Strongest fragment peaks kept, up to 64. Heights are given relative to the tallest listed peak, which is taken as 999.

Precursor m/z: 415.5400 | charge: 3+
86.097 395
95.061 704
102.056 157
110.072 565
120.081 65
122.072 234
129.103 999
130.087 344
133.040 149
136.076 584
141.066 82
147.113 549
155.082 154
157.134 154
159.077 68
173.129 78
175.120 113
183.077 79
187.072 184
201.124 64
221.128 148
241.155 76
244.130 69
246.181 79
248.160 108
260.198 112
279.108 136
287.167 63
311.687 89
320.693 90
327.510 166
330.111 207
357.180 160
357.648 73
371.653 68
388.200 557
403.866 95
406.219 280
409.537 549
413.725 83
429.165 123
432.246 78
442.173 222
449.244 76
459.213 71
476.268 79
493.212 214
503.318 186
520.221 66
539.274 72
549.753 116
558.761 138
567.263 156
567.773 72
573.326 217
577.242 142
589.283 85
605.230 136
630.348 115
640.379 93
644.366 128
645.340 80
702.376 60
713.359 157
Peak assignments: y1 +K at 147.113 | y2 +V at 246.181 | y6 at 713.359 | y6(2+) at 357.180 | y7(2+) +I at 413.725 | y8(2+) +A at 449.244 | b10(2+) at 549.753 | y1-H2O at 129.103 | y1-NH3 at 130.087 | b2-H2O at 183.077 | b3-H2O at 330.111 | a1 at 102.056 | prec-H2O(3+) at 409.537 | L/I immonium at 86.097 | H immonium at 110.072
Suggested sequence: EAM[Oxidation]AISEHNVK (probable, 90%)
Calculated mass: 1243.5867 Da; Explained intensity: 38%; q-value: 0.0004; Protein: RNA polymerase-associated protein CTR9 (CTR9, P89105); Residues: 961-971; Protein's organism: Saccharomyces cerevisiae; Measured neutral mass: 1243.598 Da; Stretches of unproven order: E1-M3, S6-N9

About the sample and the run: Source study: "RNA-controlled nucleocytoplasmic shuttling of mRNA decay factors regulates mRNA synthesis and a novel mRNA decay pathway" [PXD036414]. Sample species: Saccharomyces cerevisiae. The sample: treatment: anti-FLAG pull-down (bait Xrn1-FLAG); extract: SDS-PAGE in-gel tryptic digest. Peptides were generated by digestion with trypsin. Instrument = Q Exactive; fragmentation = HCD.